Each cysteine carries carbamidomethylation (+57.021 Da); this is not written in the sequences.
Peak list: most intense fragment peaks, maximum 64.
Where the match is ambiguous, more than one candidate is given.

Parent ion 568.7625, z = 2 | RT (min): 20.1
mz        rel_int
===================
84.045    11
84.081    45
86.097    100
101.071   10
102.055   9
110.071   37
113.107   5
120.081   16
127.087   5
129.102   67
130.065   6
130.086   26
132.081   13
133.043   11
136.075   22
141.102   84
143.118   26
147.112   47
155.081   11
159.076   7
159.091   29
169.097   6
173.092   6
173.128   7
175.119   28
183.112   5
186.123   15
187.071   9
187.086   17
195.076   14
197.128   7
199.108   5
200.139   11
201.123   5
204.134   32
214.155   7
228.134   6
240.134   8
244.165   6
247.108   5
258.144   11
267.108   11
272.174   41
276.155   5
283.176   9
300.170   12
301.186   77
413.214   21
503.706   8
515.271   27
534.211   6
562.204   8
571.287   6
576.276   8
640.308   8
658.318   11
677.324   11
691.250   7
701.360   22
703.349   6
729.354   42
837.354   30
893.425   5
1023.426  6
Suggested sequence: LWCTYHEK
Reliability: 99%
Modified residues: only the fixed ones | Elemental formula: C52H73N13O14S | Bonds covered: 7 of 7 | Protein: Aldo-keto reductase family 1 member B1 (AKR1B1, P15121) | Protein positions: 79-86 | Neutral mass: 1135.510 Da | Stretches of unproven order: none
Explained peaks: 84.045 is imm(E-H2O), 84.081 is imm(K-NH3), 86.097 is imm(L/I), 102.055 is imm(E), 110.071 is imm(H), 129.102 is y1-H2O, 130.086 is y1-NH3, 133.043 is imm(C(cam)), 136.075 is imm(Y), 147.112 is y1, 159.091 is imm(W), 258.144 is y2-H2O, 272.174 is a2, 276.155 is y2, 300.170 is b2, 413.214 is y3, 503.706 is y7-NH3^2, 562.204 is int CTYH, 576.276 is y4, 677.324 is y5, 837.354 is y6, 1023.426 is y7

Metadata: Source species: Homo sapiens. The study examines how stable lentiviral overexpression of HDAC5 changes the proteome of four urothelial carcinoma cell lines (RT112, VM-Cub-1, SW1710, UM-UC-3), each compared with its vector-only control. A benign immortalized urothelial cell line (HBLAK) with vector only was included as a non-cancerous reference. Sample conditions: strain: UM-UC-3; material: cultured cells; genotype: empty vector control; health: urothelial carcinoma; medium: DMEM GlutaMAX with 10% fetal calf serum. Cleaved with trypsin. Recorded with HCD fragmentation (instrument: Q Exactive).